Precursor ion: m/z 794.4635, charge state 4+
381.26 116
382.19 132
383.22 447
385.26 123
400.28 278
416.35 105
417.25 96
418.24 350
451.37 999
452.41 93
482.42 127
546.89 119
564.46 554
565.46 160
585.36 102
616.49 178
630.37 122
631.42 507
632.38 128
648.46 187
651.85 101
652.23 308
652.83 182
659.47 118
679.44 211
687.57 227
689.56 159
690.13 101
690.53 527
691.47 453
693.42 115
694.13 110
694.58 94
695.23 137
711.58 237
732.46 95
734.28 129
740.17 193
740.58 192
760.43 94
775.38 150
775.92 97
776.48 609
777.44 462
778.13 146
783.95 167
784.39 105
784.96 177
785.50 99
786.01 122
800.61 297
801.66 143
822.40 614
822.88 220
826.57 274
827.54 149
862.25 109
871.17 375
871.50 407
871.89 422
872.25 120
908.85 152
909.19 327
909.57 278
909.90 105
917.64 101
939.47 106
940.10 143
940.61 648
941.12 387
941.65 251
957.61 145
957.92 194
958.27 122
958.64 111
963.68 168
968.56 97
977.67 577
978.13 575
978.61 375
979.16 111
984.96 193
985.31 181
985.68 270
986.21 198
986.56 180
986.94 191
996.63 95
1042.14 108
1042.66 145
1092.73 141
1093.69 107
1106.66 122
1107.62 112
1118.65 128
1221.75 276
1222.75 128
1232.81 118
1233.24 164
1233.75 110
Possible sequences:
1. [iTRAQ8plex]-VLVALYEEPEK[iTRAQ8plex]PTSALDFLK[iTRAQ8plex] | 99%
Mods: an iTRAQ 8-plex tag on the N-terminus, an iTRAQ 8-plex tag on K11 and an iTRAQ 8-plex tag on K20
Chemical formula: C127[13C]21H240N31[15N]3O41
Calculated monoisotopic mass: 3173.8356 Da
Precursor error: -3.4 ppm
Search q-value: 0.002
Species: Rattus norvegicus
Observed mass: 3173.825 Da
Explained peaks: 451.37 y1 | 564.46 y2 | 711.58 y3 | 826.57 y4 | 977.67 y12^2+ | 652.23 y12^3+ | 1042.14 y13^2+ | 1106.66 y14^2+ | 616.49 b3 | 687.57 b4 | 800.61 b5 | 963.68 b6 | 1092.73 b7 | 1221.75 b8 | 940.61 b11^2+ | 1118.65 b15^2+ | 1232.81 b17^2+ | 452.41 y1 13C | 565.46 y2 13C | 801.66 b5 13C | 827.54 y4 13C | 1093.69 b7 13C | 1222.75 b8 13C

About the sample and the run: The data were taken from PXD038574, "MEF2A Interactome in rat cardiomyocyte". In terms of species, the sample is from Rattus norvegicus. Conditions of this sample: strain: Sprague Dawley; material: primary neonatal cardiomyocytes; treatment: anti-Flag immunoprecipitation; medium: DMEM/F12 with 10% fetal bovine serum; mixed conditions: 3 Flag-MEF2A transfected and 3 non-transfected control IPs. Proteins were cut into peptides with trypsin. Tandem mass spectra were obtained on Orbitrap Fusion by means of CID fragmentation. Fragment masses are of low resolution, good to about 0.5 m/z.